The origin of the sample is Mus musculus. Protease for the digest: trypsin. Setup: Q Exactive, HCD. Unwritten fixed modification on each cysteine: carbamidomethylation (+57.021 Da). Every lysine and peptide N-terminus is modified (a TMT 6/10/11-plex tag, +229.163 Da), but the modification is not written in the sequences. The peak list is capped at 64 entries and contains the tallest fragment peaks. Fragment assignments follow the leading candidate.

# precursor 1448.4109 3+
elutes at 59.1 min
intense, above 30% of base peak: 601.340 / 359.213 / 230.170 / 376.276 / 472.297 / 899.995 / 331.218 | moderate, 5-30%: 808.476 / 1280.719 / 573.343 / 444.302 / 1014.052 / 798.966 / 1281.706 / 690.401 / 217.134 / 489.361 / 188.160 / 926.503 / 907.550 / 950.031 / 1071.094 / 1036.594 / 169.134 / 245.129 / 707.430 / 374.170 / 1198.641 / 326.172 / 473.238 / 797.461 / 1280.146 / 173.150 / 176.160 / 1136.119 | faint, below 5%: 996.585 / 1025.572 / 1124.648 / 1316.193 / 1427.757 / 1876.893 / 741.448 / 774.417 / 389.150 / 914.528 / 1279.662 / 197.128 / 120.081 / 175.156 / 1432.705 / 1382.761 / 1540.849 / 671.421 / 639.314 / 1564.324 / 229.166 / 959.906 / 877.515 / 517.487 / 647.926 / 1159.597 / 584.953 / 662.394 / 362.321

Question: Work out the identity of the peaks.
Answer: y1 +K = 376.276 | y2 +L = 489.361 | y3 +W(+31.99) = 707.430 | y4 +T = 808.476 | y5 +V = 907.550 | y6 +E = 1036.594 | y8 +PF = 1280.719 | b1 +E = 359.213 | b2 +L = 472.297 | b3 +E = 601.340 | b5 +PV = 797.461 | b6 +E = 926.503 | b7 +V = 1025.572 | b8 +V = 1124.648 | b9²⁺ +K = 741.448 | b10²⁺ +D = 798.966 | b12²⁺ +SD = 899.995 | b14²⁺ +VE = 1014.052 | b18²⁺ = 1279.662 | y3-NH3 = 690.401 | a1 = 331.218 | a2 = 444.302 | a3 = 573.343 | internal-PV-CO = 169.134 | internal-PV = 197.128 | internal-PF-CO = 217.134 | internal-PF = 245.129 | internal-EPV = 326.172 | internal-PFE = 374.170 | internal-CEV = 389.150 | internal-PFEV = 473.238 | immonium F = 120.081 | tag ion = 230.170

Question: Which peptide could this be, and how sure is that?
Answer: ELEPVEVVKDSDVELECEVM(+15.99)GTTPFEVTW(+31.99)LK
Confidence: high